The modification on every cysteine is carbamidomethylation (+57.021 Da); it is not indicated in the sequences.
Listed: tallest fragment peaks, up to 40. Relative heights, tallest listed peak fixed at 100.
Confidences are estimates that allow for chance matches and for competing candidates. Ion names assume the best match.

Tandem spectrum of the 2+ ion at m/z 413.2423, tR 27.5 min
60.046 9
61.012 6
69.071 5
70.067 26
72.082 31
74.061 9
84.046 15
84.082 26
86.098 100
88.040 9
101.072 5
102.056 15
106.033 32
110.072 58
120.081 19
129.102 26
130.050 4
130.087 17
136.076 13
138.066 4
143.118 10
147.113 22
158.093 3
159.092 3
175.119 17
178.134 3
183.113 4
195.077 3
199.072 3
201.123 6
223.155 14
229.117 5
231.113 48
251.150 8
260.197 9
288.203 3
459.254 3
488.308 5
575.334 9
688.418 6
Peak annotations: none made
Putative peptide: not identified

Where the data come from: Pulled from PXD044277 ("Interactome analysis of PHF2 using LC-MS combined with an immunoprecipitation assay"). Species sampled: Homo sapiens. Conditions of this sample: strain: HepG2; material: cells; genotype: overexpression of Flag/SBP-tagged PHF2; extract: anti-Flag affinity pull-down; treatment: bait: Flag/SBP-PHF2. Cleaved with trypsin. Recorded with HCD fragmentation (instrument: Q Exactive).